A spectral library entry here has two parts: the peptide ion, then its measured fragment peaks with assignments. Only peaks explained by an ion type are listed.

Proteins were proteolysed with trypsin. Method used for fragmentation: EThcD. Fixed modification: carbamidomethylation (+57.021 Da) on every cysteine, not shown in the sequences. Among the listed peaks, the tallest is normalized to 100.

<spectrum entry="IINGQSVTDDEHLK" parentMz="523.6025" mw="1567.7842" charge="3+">
<peaks>
  <Peak m_z="147.112" ab="11.3" assignment="y1"/>
  <Peak m_z="199.180" ab="13.4" assignment="a2"/>
  <Peak m_z="227.175" ab="30.1" assignment="b2"/>
  <Peak m_z="381.237" ab="30.9" assignment="z3"/>
  <Peak m_z="415.265" ab="22.7" assignment="c4"/>
  <Peak m_z="517.923" ab="18.2" assignment="prec-NH3 3+"/>
  <Peak m_z="543.324" ab="29.6" assignment="c5"/>
  <Peak m_z="625.304" ab="15.7" assignment="z5"/>
  <Peak m_z="630.355" ab="15.7" assignment="c6"/>
  <Peak m_z="663.804" ab="20.7" assignment="z12 2+"/>
  <Peak m_z="671.814" ab="100.0" assignment="y12 2+"/>
  <Peak m_z="720.356" ab="36.6" assignment="c13 2+"/>
  <Peak m_z="729.425" ab="13.4" assignment="c7"/>
  <Peak m_z="830.470" ab="23.8" assignment="c8"/>
  <Peak m_z="841.380" ab="17.7" assignment="z7"/>
  <Peak m_z="940.446" ab="12.4" assignment="z8"/>
  <Peak m_z="945.498" ab="49.5" assignment="c9"/>
  <Peak m_z="1027.476" ab="21.7" assignment="z9"/>
  <Peak m_z="1043.500" ab="16.5" assignment="b10"/>
  <Peak m_z="1060.526" ab="37.0" assignment="c10"/>
  <Peak m_z="1155.540" ab="22.3" assignment="z10"/>
  <Peak m_z="1156.545" ab="24.8" assignment="z10+H"/>
  <Peak m_z="1171.558" ab="14.8" assignment="y10"/>
  <Peak m_z="1189.567" ab="67.3" assignment="c11"/>
  <Peak m_z="1212.556" ab="16.5" assignment="z11"/>
  <Peak m_z="1326.623" ab="32.4" assignment="c12"/>
</peaks>
</spectrum>
P(correct): 99%

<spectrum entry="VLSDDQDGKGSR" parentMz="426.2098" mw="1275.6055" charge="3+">
<peaks>
  <Peak m_z="185.165" ab="9.4" assignment="a2"/>
  <Peak m_z="213.160" ab="16.3" assignment="b2"/>
  <Peak m_z="420.204" ab="9.6" assignment="prec-H2O 3+"/>
  <Peak m_z="431.248" ab="6.3" assignment="z4"/>
  <Peak m_z="432.245" ab="12.6" assignment="c4"/>
  <Peak m_z="532.734" ab="100.0" assignment="y10 2+"/>
  <Peak m_z="547.273" ab="9.7" assignment="c5"/>
  <Peak m_z="603.298" ab="10.7" assignment="z6"/>
  <Peak m_z="675.330" ab="22.8" assignment="c6"/>
  <Peak m_z="731.356" ab="9.6" assignment="z7"/>
  <Peak m_z="846.382" ab="17.2" assignment="z8"/>
  <Peak m_z="1119.525" ab="11.9" assignment="c11"/>
</peaks>
</spectrum>
P(correct): 99%

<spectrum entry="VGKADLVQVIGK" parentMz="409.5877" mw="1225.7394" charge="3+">
<peaks>
  <Peak m_z="204.133" ab="21.5" assignment="y2"/>
  <Peak m_z="272.676" ab="20.8" assignment="y5 2+"/>
  <Peak m_z="302.218" ab="49.4" assignment="c3"/>
  <Peak m_z="317.218" ab="21.5" assignment="y3"/>
  <Peak m_z="342.207" ab="61.5" assignment="b7 2+"/>
  <Peak m_z="373.255" ab="44.3" assignment="c4"/>
  <Peak m_z="400.267" ab="59.9" assignment="z4"/>
  <Peak m_z="403.911" ab="26.9" assignment="prec-NH3 3+"/>
  <Peak m_z="406.236" ab="49.8" assignment="b8 2+"/>
  <Peak m_z="416.286" ab="49.6" assignment="y4"/>
  <Peak m_z="455.771" ab="15.1" assignment="b9 2+"/>
  <Peak m_z="488.281" ab="36.4" assignment="c5"/>
  <Peak m_z="512.312" ab="9.2" assignment="b10 2+"/>
  <Peak m_z="527.318" ab="9.4" assignment="y5-NH3"/>
  <Peak m_z="527.821" ab="25.9" assignment="z10 2+"/>
  <Peak m_z="528.325" ab="67.1" assignment="z5"/>
  <Peak m_z="544.343" ab="100.0" assignment="y5"/>
  <Peak m_z="549.336" ab="73.9" assignment="c11 2+"/>
  <Peak m_z="556.331" ab="13.9" assignment="z11 2+"/>
  <Peak m_z="564.340" ab="20.1" assignment="y11 2+"/>
  <Peak m_z="584.336" ab="49.1" assignment="b6"/>
  <Peak m_z="626.385" ab="21.1" assignment="y6-NH3"/>
  <Peak m_z="627.392" ab="33.5" assignment="z6"/>
  <Peak m_z="683.406" ab="21.8" assignment="b7"/>
  <Peak m_z="700.433" ab="73.8" assignment="c7"/>
  <Peak m_z="740.476" ab="37.9" assignment="z7"/>
  <Peak m_z="828.490" ab="89.8" assignment="c8"/>
  <Peak m_z="855.502" ab="42.7" assignment="z8"/>
  <Peak m_z="926.539" ab="41.5" assignment="z9"/>
  <Peak m_z="927.552" ab="49.5" assignment="c9"/>
  <Peak m_z="1040.640" ab="17.8" assignment="c10"/>
  <Peak m_z="1054.635" ab="38.8" assignment="z10"/>
  <Peak m_z="1097.662" ab="53.2" assignment="c11"/>
</peaks>
</spectrum>
P(correct): 99%

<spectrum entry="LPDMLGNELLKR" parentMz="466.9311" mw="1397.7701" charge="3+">
<peaks>
  <Peak m_z="303.213" ab="15.6" assignment="y2"/>
  <Peak m_z="343.197" ab="41.2" assignment="c3"/>
  <Peak m_z="474.237" ab="43.7" assignment="c4"/>
  <Peak m_z="513.362" ab="53.8" assignment="z4"/>
  <Peak m_z="585.814" ab="12.0" assignment="y10-H2O 2+"/>
  <Peak m_z="586.813" ab="12.9" assignment="z10 2+"/>
  <Peak m_z="587.318" ab="30.1" assignment="c5"/>
  <Peak m_z="594.824" ab="15.8" assignment="y10 2+"/>
  <Peak m_z="642.404" ab="69.8" assignment="z5"/>
  <Peak m_z="644.342" ab="72.1" assignment="c6"/>
  <Peak m_z="756.447" ab="69.7" assignment="z6"/>
  <Peak m_z="758.384" ab="79.1" assignment="c7"/>
  <Peak m_z="813.468" ab="14.8" assignment="z7"/>
  <Peak m_z="829.487" ab="33.0" assignment="y7"/>
  <Peak m_z="887.427" ab="86.1" assignment="c8"/>
  <Peak m_z="926.550" ab="43.4" assignment="z8"/>
  <Peak m_z="942.570" ab="14.5" assignment="y8"/>
  <Peak m_z="1000.510" ab="31.4" assignment="c9"/>
  <Peak m_z="1057.592" ab="59.2" assignment="z9"/>
  <Peak m_z="1113.594" ab="36.0" assignment="c10"/>
  <Peak m_z="1172.614" ab="13.7" assignment="z10"/>
  <Peak m_z="1241.685" ab="100.0" assignment="c11"/>
</peaks>
</spectrum>
P(correct): 99%